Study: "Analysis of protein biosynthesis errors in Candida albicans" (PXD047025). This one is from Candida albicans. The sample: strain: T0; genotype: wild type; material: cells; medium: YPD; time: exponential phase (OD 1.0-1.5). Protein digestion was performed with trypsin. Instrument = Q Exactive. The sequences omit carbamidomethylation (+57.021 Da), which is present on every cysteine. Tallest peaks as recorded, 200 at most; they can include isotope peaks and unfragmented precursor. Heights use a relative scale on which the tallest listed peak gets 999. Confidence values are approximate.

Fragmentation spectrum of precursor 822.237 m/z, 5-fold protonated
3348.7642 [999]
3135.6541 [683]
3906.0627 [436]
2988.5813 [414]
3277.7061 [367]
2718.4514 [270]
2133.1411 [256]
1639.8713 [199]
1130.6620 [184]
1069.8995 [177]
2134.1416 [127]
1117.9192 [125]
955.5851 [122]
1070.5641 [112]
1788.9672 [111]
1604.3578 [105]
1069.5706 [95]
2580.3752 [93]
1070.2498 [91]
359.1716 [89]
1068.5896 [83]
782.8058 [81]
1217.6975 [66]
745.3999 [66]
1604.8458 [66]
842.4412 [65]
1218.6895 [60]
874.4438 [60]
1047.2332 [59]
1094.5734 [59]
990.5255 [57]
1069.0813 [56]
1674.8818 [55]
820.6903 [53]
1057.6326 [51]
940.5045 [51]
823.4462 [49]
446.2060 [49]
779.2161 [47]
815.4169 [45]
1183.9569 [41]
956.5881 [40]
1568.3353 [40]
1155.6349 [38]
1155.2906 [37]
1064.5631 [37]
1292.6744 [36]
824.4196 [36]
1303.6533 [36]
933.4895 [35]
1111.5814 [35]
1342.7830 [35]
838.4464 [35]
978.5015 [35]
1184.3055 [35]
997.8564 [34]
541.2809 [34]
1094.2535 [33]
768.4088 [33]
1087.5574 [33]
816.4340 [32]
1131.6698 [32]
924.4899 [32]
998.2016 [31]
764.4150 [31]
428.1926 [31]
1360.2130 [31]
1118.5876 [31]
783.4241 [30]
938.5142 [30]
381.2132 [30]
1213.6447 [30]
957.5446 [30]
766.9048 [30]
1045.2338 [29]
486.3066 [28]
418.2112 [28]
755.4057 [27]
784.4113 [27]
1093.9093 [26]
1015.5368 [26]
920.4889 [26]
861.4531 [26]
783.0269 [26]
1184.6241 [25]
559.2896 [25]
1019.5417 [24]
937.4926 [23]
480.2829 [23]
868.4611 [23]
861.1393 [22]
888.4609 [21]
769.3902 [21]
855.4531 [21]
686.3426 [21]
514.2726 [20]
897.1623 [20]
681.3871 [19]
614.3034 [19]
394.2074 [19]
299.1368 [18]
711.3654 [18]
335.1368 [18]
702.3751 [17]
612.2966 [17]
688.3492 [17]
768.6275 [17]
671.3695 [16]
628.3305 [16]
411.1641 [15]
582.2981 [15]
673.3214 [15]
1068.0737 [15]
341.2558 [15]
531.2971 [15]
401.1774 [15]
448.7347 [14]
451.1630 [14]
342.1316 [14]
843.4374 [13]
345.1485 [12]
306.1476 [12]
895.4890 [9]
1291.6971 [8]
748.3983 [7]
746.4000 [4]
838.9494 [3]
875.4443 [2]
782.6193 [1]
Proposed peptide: ISPNFSIAAAFGNVHGVYKPGNVQLRPEILGDHQVYAK (highly likely, 90%)
Mods: none | Matched intensity: 44% | Backbone bonds with an ion: 13 of 37 | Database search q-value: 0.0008 | Protein match: Fructose-bisphosphate aldolase (FBA1, Q9URB4) | Observed mass: 4106.149 Da
Peak labels:
ion	m/z
y3	381.2132
y4	480.2829
y6	745.3999
y17++	990.5255
y23+++	861.1393
y24	2718.4514
y27	2988.5813
y28	3135.6541
y28++	1568.3353
y29+++	1069.5706
y30	3277.7061
y31	3348.7642
y31++	1674.8818
b5	559.2896
b21++	1064.5631
b25++	1291.6971
b25+++	861.4531
b4-H2O	394.2074
b5-H2O	541.2809
b19-H2O++	978.5015
a5	531.2971
internal-SPN	299.1368
internal-PNF	359.1716
internal-FGNV	418.2112
internal-SPNF	446.2060
y6 M+1	746.4000
y29+++ M+1	1069.8995